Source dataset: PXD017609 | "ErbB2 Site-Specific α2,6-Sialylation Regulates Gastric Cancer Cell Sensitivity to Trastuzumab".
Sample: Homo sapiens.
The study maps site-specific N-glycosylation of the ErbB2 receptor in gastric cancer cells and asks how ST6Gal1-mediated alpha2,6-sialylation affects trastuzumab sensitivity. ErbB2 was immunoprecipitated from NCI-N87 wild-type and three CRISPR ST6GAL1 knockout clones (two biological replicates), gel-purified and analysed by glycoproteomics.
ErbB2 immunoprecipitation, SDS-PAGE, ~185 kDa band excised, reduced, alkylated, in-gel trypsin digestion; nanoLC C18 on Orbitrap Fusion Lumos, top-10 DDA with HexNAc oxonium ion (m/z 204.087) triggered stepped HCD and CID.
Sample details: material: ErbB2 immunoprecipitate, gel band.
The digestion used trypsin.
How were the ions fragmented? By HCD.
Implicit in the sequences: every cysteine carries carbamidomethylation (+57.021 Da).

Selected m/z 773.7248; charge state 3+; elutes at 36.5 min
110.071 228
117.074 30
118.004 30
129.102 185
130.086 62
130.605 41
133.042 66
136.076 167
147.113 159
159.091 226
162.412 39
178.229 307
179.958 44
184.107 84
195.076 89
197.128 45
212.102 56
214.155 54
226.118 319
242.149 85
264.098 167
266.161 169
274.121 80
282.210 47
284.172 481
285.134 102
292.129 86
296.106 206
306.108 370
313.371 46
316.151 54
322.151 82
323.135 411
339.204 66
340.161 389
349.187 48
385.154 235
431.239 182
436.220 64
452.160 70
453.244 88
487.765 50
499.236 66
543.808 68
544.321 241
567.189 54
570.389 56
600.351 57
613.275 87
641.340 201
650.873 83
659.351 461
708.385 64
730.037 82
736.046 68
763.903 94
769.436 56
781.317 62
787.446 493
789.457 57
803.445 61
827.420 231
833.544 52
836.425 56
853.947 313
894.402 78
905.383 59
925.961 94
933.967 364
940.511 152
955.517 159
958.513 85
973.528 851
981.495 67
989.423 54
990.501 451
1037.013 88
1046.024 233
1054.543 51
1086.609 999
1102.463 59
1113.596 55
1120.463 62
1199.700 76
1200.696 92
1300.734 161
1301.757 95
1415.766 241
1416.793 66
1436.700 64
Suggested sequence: NPQLCYQDTILWKDIFHK - 99%
Monoisotopic mass: 2318.1518 Da
Intensity explained: 75%
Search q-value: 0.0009
Organism: Homo sapiens
Interpreted peaks: 110.07 (Imm-H), 129.10 (y1-H2O), 130.09 (y1-NH3), 133.04 (Imm-C(cam)), 136.08 (Imm-Y), 147.11 (y1), 159.09 (Imm-W), 184.11 (a2), 195.08 (b2-NH3), 212.10 (b2), 214.16 (internal QL-CO), 226.12 (internal PQ), 242.15 (internal QL), 266.16 (y2-H2O), 274.12 (internal LC), 284.17 (y2), 285.13 (internal FH), 292.13 (internal YQ), 322.15 (b3-H2O), 323.14 (b3-NH3), 339.20 (internal PQL), 340.16 (b3), 431.24 (y3), 436.22 (b4-NH3), 452.16 (internal CYQ), 453.24 (b4), 499.24 (internal PQLC), 543.81 (y8^2), 544.32 (y4), 567.19 (internal CYQD), 600.35 (y9^2), 613.28 (b5), 641.34 (y5-H2O), 650.87 (y10^2), 659.35 (y5), 708.39 (y11^2), 763.90 (y12-NH3^2), 769.44 (y6-H2O), 787.45 (y6), 853.95 (y13^2), 933.97 (y14^2), 955.52 (y7-H2O), 973.53 (y7), 981.50 (y15-H2O^2), 990.50 (y15^2), 1046.02 (y16-NH3^2), 1054.54 (y16^2), 1086.61 (y8), 1102.46 (b9-H2O), 1120.46 (b9), 1199.70 (y9), 1200.70 (y9+i), 1300.73 (y10), 1415.77 (y11)